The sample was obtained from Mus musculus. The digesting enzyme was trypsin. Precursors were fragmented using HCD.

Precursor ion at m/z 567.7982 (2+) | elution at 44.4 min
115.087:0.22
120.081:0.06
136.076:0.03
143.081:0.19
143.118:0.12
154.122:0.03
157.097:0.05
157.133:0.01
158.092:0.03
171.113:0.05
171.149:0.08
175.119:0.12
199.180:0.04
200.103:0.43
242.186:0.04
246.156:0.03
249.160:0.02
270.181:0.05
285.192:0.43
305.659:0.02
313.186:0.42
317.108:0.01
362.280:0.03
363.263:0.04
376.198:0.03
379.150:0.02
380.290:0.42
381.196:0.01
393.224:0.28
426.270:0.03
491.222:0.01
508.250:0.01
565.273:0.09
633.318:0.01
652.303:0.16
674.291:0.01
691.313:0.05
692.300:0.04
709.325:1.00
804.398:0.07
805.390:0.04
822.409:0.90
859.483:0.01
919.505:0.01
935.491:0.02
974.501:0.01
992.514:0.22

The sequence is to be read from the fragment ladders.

Precursor m/z 567.7982 at 2+ works out to 1133.582 Da neutral mass.

y-ion ladder, read starting at the C-terminus, from H2O plus a proton (19.018):
y1 175.119: +156.101 = R
y2 246.156: +71.037 = A
y3 393.224: +147.068 = F
y4 508.250: +115.026 = D
y5 565.273: +57.023 = G
y6 652.303: +87.030 = S
y7 709.325: +57.022 = G
y8 822.409: +113.084 = L/I
y9 935.491: +113.082 = L/I
y10 992.514: +57.023 = G
From the last y ion to the whole peptide (MH+): 142.08 = perhaps A + A

b ions in order from the N-terminus, measured from a proton (1.007):
b(n) 143.081: +142.074 = perhaps A + A
b(n) 200.103: +57.022 = G
b(n) 313.186: +113.083 = L/I
b(n) 426.270: +113.084 = L/I

Together the steps give [gap 142.074]GLLGSGDFAR, with each open stretch written as its mass. Mass does not tell L from I, so L stands for either.

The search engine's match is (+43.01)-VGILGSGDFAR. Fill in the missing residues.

(+43.01)-V accounts for the 142.074 gap (calc. 142.074).
Its calculated mass is 1133.583 Da, and the precursor gives 1133.582.

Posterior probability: 0.90
Assignments:
* 115.087 = a1+
* 120.081 = Imm-F
* 143.081 = b1+
* 143.118 = int GI-CO
* 158.092 = y1-NH3+
* 171.113 = int GI
* 175.119 = y1+
* 200.103 = b2+
* 246.156 = y2+
* 285.192 = a3+
* 313.186 = b3+
* 317.108 = int GSGD
* 376.198 = y3-NH3+
* 393.224 = y3+
* 426.270 = b4+
* 491.222 = y4-NH3+
* 508.250 = y4+
* 565.273 = y5+
* 652.303 = y6+
* 691.313 = y7-H2O+
* 692.300 = y7-NH3+
* 709.325 = y7+
* 804.398 = y8-H2O+
* 805.390 = y8-NH3+
* 822.409 = y8+
* 935.491 = y9+
* 974.501 = y10-H2O+
* 992.514 = y10+